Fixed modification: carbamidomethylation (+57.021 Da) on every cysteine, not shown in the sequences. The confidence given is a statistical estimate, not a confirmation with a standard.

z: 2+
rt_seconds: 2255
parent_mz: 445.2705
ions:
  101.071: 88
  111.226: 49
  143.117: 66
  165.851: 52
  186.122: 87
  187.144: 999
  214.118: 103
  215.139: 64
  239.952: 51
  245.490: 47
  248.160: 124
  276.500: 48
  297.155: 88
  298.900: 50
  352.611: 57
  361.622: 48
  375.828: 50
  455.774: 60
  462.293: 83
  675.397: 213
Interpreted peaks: 248.160: y2 +TK | 462.293: y4 +TL | 675.397: y6 +NV | 215.139: b2 +TL | 187.144: a2 | 186.122: int. NV-CO | 214.118: int. NV
ID: TLNVTLTK
Match confidence: probable
Modified residues: none; Formula: C39H72N10O13; Calculated mass: 888.5280 Da; Precursor error: -1.8 ppm; Matched intensity: 69%; Cleavages seen: 3 of 7; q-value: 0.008; Precursor neutral mass: 888.526 Da; Order not fixed by the main ion series: T1-L2, N3-V4, T5-L6, T7-K8

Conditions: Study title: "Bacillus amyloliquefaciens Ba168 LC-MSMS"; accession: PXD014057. Sample species: Bacillus amyloliquefaciens. Sample conditions: strain: Ba168 (CGMCC 6462); material: culture supernatant proteins; medium: inorganic nitrogen medium (glucose, ammonium sulfate); time: 72 h; extract: ammonium sulfate precipitate, tryptic digest. The digestion used trypsin. Acquired on Q Exactive.